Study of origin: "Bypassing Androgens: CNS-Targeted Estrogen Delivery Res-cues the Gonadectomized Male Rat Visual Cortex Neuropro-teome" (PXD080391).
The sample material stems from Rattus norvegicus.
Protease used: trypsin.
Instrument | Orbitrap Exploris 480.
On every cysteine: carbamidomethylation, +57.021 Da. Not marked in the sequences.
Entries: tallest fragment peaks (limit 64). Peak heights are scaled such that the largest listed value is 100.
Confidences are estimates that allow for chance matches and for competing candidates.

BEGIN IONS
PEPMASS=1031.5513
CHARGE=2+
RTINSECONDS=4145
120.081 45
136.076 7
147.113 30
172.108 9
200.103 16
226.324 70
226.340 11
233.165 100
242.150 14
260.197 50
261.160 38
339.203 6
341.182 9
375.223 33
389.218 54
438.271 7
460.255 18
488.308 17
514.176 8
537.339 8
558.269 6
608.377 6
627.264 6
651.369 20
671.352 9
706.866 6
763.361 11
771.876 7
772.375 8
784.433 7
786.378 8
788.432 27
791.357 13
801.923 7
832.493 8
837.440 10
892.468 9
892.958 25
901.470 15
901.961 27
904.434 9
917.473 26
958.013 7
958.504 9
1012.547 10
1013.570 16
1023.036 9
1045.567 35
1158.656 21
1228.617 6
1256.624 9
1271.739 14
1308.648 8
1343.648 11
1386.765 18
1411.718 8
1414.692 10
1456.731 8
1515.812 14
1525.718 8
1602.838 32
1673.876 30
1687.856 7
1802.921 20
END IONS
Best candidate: FIQASEDLLKEHYIDLK (99%)
Modified residues: none | Precursor mass error: +4.7 ppm | Bonds covered: 16 of 16 | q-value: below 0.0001 | Residues the ladder does not order: none
Fragment annotation: 120.081 (imm. F); 136.076 (imm. Y); 147.113 (y1); 172.108 (internal-QA-CO); 200.103 (internal-QA); 233.165 (a2); 242.150 (internal-IQ); 260.197 (y2); 261.160 (b2); 375.223 (y3); 389.218 (b3); 460.255 (b4); 488.308 (y4); 558.269 (internal-KEHY); 651.369 (y5); 763.361 (a7); 788.432 (y6); 791.357 (b7); 801.923 (y13 2+); 837.440 (y14 2+); 892.468 (y15-H2O 2+); 901.470 (y15 2+); 904.434 (b8); 917.473 (y7); 958.013 (y16 2+); 1023.036 (prec-NH3 2+); 1045.567 (y8); 1158.656 (y9); 1271.739 (y10); 1386.765 (y11); 1411.718 (b12); 1515.812 (y12); 1602.838 (y13); 1673.876 (y14); 1687.856 (b14)